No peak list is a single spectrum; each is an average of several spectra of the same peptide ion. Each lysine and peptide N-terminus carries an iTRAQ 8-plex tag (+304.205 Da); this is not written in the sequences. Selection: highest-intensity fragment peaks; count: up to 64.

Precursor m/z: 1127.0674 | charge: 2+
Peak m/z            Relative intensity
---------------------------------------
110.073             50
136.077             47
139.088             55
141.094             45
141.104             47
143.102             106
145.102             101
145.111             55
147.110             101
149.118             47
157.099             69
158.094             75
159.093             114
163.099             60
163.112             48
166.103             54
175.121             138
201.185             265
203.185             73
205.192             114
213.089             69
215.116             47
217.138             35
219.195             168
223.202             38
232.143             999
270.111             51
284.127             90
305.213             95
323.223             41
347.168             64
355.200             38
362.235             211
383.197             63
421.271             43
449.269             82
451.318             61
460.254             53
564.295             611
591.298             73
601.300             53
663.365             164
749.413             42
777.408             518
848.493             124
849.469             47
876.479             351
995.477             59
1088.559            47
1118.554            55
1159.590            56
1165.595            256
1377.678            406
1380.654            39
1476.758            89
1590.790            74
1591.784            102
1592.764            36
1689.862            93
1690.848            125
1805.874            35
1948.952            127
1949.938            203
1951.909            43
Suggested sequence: GSDVNVPDAVFAWMLDGR
Reliability: 0.99
Next best: n/a
Formula: C93[13C]7H153N26[15N]O30S
Calculated monoisotopic mass: 2252.1203 Da
From protein: Zinc transport protein ZntB (zntB, P64423)
Residues: 6-23
Protein's organism: Escherichia coli
Residues whose order the peaks leave open: P7-D8, F11-A12
Peak identities:
158.094 → y1-NH3
159.093 → imm W
175.121 → y1
213.089 → internal PD
215.116 → y2-NH3
232.143 → y2
284.127 → internal PDA
305.213 → intact tag
347.168 → y3
362.235 → b1
383.197 → internal VPDA
421.271 → a2
449.269 → b2
460.254 → y4
564.295 → b3
591.298 → y5
601.300 → internal PDAVFA
663.365 → b4
749.413 → a5
777.408 → b5
848.493 → a6
876.479 → b6
995.477 → y8
1088.559 → b8
1118.554 → prec-NH3++
1159.590 → b9
1165.595 → y10
1377.678 → y12
1476.758 → b12
1590.790 → y14
1591.784 → y14 isotope
1592.764 → y14 2nd isotope
1689.862 → y15
1690.848 → y15 isotope

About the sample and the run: The biological material was derived from Escherichia coli. Fragmented by HCD.